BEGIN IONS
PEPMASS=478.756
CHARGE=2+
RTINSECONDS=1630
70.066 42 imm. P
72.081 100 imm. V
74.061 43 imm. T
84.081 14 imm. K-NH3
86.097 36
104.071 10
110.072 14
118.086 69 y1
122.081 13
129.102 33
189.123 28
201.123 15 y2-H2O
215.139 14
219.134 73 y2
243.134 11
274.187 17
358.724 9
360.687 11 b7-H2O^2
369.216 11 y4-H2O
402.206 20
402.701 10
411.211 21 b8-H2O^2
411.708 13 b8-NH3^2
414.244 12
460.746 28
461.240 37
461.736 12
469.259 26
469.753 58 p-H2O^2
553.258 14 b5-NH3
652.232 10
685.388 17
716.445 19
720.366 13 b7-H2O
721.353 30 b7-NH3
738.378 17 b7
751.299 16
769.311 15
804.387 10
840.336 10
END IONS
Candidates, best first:
1) QEKPSPATV	very likely, 90%
Elemental formula: C41H69N11O15
Intensity explained: 56%
From protein: Protein PRRC2C (PRRC2C, Q9Y520)
Taxon: Homo sapiens

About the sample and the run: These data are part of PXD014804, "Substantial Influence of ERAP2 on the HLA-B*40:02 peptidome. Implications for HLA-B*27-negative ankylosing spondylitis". Source species: Homo sapiens. Experimental condition: strain: HMy2.C1R transfected with HLA-B*40:02; material: B lymphoblastoid cells; extract: HLA class I-bound peptides (W6/32 immunoaffinity, acid elution). Undigested sample; no protease applied. Measured on Q Exactive (HCD).